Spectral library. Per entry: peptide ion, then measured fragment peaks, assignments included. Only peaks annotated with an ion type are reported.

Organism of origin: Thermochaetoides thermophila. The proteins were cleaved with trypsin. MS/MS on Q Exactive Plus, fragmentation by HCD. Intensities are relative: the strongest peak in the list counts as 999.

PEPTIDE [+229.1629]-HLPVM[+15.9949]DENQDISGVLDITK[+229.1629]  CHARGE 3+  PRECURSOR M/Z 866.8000
226.0816 / 92 internal-EN-H2O, 230.1691 / 261 cleaved tag, 244.0919 / 87 internal-EN, 338.7198 / 92 b(4)^2, 358.1343 / 106 internal-NQD, 367.2275 / 388 b(1), 376.2732 / 418 y(1), 392.1124 / 81 internal-M[+15.9949]DE
412.2389 / 76 b(5)^2, 452.3192 / 86 a(2), 469.7513 / 241 b(6)^2, 477.3217 / 789 y(2), 480.3116 / 882 b(2), 534.2711 / 81 b(7)^2, 590.4061 / 565 y(3), 591.2925 / 201 b(8)^2
655.3225 / 236 b(9)^2, 676.4317 / 364 b(4), 703.8314 / 70 b(10)-H2O^2, 704.3276 / 378 b(10)-NH3^2, 705.4330 / 613 y(4), 712.8365 / 999 b(10)^2, 759.4677 / 115 b(5)-CH4SO, 803.8872 / 176 b(12)-H2O^2
818.5162 / 932 y(5), 823.4692 / 204 b(5), 832.4033 / 101 b(13)-H2O^2, 917.5848 / 183 y(6), 938.5009 / 125 b(6), 974.6067 / 579 y(7), 1044.6196 / 72 y(8)-NH3, 1061.6361 / 735 y(8)
1067.5375 / 170 b(7), 1117.5846 / 145 b(8)-CH4SO, 1174.7179 / 70 y(9), 1181.5741 / 177 b(8), 1289.7454 / 97 y(10), 1309.6434 / 73 b(9), 1424.6614 / 152 b(10)
Confidence: 99%

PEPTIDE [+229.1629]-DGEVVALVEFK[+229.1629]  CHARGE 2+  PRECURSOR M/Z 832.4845
120.0805 / 310 immonium F, 230.1695 / 780 cleaved tag, 345.1960 / 144 b(1), 376.2744 / 999 y(1), 523.3427 / 277 y(2), 531.2594 / 354 b(3), 652.3865 / 222 y(3), 729.3973 / 380 b(5)
751.4539 / 245 y(4), 800.4340 / 427 b(6), 823.4847 / 151 precursor-H2O^2, 864.5391 / 258 y(5), 913.5167 / 363 b(7), 935.5759 / 379 y(6), 1012.5837 / 206 b(8), 1034.6445 / 207 y(7)
1133.7153 / 103 y(8), 1141.6309 / 235 b(9), 1319.7704 / 93 y(10)
Confidence: 99%

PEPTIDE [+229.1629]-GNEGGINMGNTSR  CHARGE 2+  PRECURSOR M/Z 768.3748
158.0915 / 115 y(1)-NH3, 175.1184 / 393 y(1), 230.1695 / 776 cleaved tag, 287.1904 / 191 b(1), 373.2387 / 131 a(2), 401.2322 / 279 b(2), 502.2795 / 184 a(3), 530.2745 / 346 b(3)
587.2958 / 106 b(4), 644.3182 / 447 b(5), 665.3006 / 173 y(6), 729.4056 / 323 a(6), 757.3999 / 359 b(6), 759.3656 / 628 precursor-H2O^2, 759.8624 / 999 precursor-NH3^2, 779.3455 / 205 y(7)
871.4440 / 717 b(7), 974.4819 / 130 a(8), 1002.4841 / 281 b(8), 1006.4704 / 580 y(10), 1059.5034 / 256 b(9), 1135.5087 / 164 y(11), 1173.5393 / 186 b(10), 1249.5546 / 200 y(12)
Confidence: 99%

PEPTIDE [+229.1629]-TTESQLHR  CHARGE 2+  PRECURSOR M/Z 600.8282
110.0711 / 330 immonium H, 175.1186 / 999 y(1), 230.1699 / 566 cleaved tag, 295.1501 / 141 y(2)-NH3, 303.2221 / 101 a(1), 312.1765 / 166 y(2), 331.2157 / 131 b(1), 513.7732 / 123 b(7)^2
561.3090 / 215 b(3), 591.8225 / 761 precursor-H2O^2, 592.3162 / 761 precursor-NH3^2, 640.3506 / 307 y(5), 648.3385 / 135 b(4), 748.4014 / 118 a(5), 769.3934 / 131 y(6), 776.3980 / 611 b(5)
861.4859 / 110 a(6), 870.4398 / 308 y(7), 889.4826 / 670 b(6), 998.5439 / 171 a(7), 1026.5394 / 429 b(7)
Confidence: 99%